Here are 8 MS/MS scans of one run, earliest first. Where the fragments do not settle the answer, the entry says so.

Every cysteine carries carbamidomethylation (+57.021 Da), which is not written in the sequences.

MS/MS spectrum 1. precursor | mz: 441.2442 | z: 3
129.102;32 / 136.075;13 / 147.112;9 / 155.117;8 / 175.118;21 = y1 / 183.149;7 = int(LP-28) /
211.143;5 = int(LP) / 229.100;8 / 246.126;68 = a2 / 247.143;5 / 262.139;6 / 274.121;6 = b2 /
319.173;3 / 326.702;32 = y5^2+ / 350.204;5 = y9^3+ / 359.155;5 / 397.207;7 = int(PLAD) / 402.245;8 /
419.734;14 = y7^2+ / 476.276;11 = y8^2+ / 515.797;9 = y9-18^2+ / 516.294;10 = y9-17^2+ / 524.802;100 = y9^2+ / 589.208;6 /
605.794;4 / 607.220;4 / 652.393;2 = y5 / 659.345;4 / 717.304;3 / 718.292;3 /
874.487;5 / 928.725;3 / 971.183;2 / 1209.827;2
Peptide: CLPLADHIARR
ID confidence: fairly high, 90%

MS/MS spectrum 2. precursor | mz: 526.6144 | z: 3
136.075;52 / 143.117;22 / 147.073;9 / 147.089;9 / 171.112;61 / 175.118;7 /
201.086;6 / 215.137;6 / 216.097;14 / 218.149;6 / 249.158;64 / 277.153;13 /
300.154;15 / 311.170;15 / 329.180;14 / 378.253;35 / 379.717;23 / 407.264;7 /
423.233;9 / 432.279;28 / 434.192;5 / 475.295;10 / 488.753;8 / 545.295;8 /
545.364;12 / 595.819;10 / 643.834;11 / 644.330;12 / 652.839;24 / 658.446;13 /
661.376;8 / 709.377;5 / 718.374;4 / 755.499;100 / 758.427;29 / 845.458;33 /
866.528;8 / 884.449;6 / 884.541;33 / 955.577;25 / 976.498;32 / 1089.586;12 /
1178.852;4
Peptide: not identified

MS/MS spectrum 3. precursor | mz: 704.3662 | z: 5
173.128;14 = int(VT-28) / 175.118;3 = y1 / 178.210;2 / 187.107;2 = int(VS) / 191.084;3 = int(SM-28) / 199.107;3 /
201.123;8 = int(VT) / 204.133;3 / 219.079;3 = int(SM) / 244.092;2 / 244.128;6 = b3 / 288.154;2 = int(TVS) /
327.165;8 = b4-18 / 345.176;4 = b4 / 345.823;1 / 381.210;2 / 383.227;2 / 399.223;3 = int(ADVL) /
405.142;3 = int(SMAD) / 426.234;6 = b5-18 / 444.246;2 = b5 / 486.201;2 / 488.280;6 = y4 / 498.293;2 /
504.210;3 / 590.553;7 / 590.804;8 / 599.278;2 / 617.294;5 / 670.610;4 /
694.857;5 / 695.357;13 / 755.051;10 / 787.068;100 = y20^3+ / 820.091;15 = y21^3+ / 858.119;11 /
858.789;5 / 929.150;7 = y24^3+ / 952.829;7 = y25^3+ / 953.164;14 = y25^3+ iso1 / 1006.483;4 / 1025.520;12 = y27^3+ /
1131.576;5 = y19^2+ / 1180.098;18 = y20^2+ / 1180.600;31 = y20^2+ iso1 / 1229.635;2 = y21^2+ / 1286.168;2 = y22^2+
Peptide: SGVTVSMADVLVPPQKQEILERHEAEADAIER
ID confidence: fairly high, 90%

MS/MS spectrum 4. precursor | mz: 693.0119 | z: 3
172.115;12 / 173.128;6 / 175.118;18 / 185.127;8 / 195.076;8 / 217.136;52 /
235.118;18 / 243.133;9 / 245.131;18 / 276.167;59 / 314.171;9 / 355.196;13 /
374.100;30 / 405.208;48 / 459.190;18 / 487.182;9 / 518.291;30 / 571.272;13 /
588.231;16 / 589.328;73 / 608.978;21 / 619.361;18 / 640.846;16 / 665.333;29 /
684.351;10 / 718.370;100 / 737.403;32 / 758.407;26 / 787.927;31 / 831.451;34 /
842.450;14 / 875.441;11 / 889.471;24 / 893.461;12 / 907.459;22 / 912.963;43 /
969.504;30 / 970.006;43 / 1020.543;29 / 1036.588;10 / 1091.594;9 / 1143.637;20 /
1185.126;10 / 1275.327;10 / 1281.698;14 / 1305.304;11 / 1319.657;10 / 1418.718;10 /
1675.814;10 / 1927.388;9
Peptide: unidentified
A peptide near this m/z would explain some peaks: MIFKVGDTVVYPHHGAALIEAIETR/4 at m/z 692.62, with 175.118 -> y1, 245.131 -> b2, 276.167 -> y2, 405.208 -> y3, 518.291 -> y4, 589.328 -> y5, 619.361 -> b5, 718.370 -> y6, 831.451 -> y7, 1143.637 -> y11

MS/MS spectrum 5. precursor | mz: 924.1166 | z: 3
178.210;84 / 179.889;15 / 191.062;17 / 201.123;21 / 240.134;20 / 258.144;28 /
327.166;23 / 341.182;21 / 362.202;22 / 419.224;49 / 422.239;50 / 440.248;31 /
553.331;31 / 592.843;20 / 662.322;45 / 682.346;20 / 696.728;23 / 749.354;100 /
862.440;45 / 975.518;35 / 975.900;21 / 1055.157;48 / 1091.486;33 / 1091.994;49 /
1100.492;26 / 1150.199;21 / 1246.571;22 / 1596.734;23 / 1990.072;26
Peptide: no peptide assigned

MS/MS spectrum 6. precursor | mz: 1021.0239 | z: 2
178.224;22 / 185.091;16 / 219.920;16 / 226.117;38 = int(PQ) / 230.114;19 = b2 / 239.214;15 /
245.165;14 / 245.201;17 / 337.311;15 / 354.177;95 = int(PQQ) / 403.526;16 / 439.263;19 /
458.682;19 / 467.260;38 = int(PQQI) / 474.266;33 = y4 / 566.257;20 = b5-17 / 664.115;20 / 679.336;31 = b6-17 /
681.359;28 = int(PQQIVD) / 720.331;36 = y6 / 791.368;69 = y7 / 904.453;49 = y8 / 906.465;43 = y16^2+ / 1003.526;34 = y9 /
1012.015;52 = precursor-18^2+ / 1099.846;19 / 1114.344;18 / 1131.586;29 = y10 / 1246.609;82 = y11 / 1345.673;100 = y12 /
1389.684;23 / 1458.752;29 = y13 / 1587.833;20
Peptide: QTPQQIVDQVLAMDEGLR
ID confidence: high, 99%

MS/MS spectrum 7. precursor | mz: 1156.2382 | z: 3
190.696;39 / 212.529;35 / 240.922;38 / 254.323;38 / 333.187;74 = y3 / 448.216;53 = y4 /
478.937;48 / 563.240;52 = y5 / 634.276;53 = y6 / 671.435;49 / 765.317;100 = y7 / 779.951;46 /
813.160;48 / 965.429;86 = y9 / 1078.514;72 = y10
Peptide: AAIDAGDVVVADKTGVIEEVSADYITVMADDGTR
ID confidence: low, 60%
Not ruled out: something else (low, 40%)

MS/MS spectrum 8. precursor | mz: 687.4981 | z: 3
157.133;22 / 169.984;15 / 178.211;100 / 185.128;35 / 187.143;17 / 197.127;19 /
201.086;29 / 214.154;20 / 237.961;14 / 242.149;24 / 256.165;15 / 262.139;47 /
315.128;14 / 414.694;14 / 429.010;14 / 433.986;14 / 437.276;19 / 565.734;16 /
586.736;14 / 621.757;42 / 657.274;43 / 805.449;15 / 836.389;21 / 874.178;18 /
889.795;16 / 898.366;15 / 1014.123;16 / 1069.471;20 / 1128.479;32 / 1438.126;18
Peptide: not identified

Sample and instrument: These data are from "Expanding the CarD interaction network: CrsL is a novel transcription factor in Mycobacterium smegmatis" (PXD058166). This sample is of Mycolicibacterium smegmatis origin. The sample: material: cells; genotype: CarD-FLAG; treatment: anhydrotetracycline induction; dose: 1 ng/mL anhydrotetracycline; time: exponential phase (6 h); medium: Middlebrook 7H9 with 0.2% glycerol and 0.05% Tween 80; extract: anti-FLAG immunoprecipitation eluate. Proteolysis: trypsin. Instrument: Orbitrap Fusion Lumos (fragmentation by HCD).